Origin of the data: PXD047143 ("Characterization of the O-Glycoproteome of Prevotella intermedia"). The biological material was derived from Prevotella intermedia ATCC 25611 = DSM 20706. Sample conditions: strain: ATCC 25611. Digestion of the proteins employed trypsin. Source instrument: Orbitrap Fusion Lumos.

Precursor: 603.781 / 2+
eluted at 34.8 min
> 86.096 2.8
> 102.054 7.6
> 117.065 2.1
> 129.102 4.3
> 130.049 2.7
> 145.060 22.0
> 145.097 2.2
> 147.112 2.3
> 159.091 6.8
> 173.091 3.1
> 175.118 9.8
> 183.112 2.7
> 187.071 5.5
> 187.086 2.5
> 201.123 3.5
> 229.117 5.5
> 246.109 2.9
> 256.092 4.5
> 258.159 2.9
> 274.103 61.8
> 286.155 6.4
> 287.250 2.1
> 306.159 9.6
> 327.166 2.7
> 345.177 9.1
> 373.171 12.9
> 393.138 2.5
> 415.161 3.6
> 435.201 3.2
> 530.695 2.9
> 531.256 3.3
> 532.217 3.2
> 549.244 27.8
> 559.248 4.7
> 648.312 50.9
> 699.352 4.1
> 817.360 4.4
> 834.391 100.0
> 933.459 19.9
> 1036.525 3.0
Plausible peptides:
* SGEVWVNEMR	confident, 99%
Elemental formula: C51H79N15O17S | Calculated monoisotopic mass: 1205.5499 Da | Explained intensity: 90% | Backbone bonds with an ion: 8 of 9 | Order not fixed by the main ion series: S1-G2
Ions assigned: 834.391 -> y6, 274.103 -> b3, 648.312 -> y5, 549.244 -> y4, 145.060 -> b2, 933.459 -> y7, 373.171 -> b4, 175.118 -> y1, 306.159 -> y2, 345.177 -> a4, 102.054 -> immonium E, 159.091 -> immonium W, 286.155 -> int. VW, 187.071 -> int. GE, 229.117 -> int. EV, 559.248 -> b5, 256.092 -> b3-H2O, 817.360 -> y6-NH3, 201.123 -> int. EV-CO, 531.256 -> a5, 435.201 -> y3, 532.217 -> y4-NH3, 246.109 -> a3, 258.159 -> int. VW-CO, 117.065 -> a2